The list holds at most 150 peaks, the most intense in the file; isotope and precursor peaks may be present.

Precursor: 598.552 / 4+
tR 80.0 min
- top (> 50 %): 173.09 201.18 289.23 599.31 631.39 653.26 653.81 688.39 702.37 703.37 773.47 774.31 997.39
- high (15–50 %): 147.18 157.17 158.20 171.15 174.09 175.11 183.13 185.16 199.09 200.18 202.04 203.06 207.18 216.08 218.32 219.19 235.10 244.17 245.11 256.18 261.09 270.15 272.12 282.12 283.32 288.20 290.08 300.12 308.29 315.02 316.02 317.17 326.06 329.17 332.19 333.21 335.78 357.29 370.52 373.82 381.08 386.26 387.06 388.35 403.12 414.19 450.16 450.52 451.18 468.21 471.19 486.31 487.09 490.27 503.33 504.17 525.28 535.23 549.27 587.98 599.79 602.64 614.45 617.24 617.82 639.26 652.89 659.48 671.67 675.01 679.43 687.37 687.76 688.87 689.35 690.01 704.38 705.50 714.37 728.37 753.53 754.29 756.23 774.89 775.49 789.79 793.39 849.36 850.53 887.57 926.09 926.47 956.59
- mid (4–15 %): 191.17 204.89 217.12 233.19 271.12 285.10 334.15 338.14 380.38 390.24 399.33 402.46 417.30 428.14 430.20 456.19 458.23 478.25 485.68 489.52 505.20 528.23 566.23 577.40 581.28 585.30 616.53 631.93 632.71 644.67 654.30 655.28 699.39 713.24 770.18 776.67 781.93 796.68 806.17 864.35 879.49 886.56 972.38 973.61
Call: VKADRDEASPYAAMLAAQDVAAK 98%
Modified residues: none; Chemical formula: C102H167N29O35S; Calculated mass: 2390.1900 Da; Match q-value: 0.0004; Protein match: 40S ribosomal protein S14 (AB1Y20_021180, A0AB34JHK8); Location: 62-84; Residues the ladder does not order: V1-D4, R5-M14
Ions assigned: {"147.18": "y1", "289.23": "y3", "388.35": "y4", "503.33": "y5", "631.39": "y6", "702.37": "y7", "773.47": "y8", "886.56": "y9", "414.19": "b4", "753.53": "b14++", "200.18": "a2 or y2-H2O", "504.17": "y5 isotope", "774.31": "y8 isotope"}

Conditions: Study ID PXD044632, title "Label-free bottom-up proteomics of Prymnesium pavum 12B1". The sample is from Prymnesium parvum. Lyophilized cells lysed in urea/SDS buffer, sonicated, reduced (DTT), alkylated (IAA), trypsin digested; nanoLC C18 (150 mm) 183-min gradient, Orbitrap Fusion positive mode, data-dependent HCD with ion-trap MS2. Conditions of this sample: strain: 12B1; material: lyophilized cell pellet; extract: tryptic peptides (urea/SDS lysate). For digestion, trypsin was used. The fragmentation method was HCD, and the measurements were made on Orbitrap Fusion. The fragment scans are low resolution (about ±0.5 m/z).